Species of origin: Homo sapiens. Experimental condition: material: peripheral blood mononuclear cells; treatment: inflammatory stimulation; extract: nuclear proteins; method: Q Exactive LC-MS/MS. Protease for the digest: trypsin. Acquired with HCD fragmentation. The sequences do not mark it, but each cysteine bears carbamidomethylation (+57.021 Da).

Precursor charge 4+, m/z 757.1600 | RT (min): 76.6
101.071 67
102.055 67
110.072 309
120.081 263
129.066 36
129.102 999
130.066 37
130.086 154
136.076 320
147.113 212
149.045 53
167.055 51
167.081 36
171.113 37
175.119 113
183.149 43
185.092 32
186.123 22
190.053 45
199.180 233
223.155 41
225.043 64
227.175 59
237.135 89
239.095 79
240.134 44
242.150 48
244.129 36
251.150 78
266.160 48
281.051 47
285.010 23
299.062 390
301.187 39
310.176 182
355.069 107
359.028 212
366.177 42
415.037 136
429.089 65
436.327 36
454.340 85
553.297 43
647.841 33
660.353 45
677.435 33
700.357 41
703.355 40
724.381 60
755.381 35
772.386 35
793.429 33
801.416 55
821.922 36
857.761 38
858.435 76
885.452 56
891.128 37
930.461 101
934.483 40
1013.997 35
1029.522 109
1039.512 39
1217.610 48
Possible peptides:
* LIKVHLDKAQQNNVEHKVETFSGVYK with an M+1 precursor, uncertain, 45%
* LIKVHLDKAQQN[Deamidated]NVEHKVETFSGVYK, outside chance, 15%
* LIKVHLDKAQQNN[Deamidated]VEHKVETFSGVYK, outside chance, 15%
* LIKVHLDKAQQ[Deamidated]NNVEHKVETFSGVYK, outside chance, 10%
Precursor neutral mass: 3024.611 Da (M+1 peak)
Peak assignments, assuming the first: 129.102 [y1-H2O], 136.076 [imm. Y], 110.072 [imm. H], 120.081 [imm. F], 199.180 [a2], 147.113 [y1], 310.176 [y2], 130.086 [y1-NH3], 1029.522 [y9], 930.461 [y8], 454.340 [b4], 101.071 [imm. Q], 102.055 [imm. E], 227.175 [b2], 801.416 [y7], 1217.610 [y21 2+], 553.297 [y5], 366.177 [internal-HLD], 700.357 [y6], 703.355 [y12-H2O 2+], 1039.512 [y18 2+], 857.761 [y22 3+], 436.327 [b4-H2O], 244.129 [internal-SGV], 647.841 [y11 2+]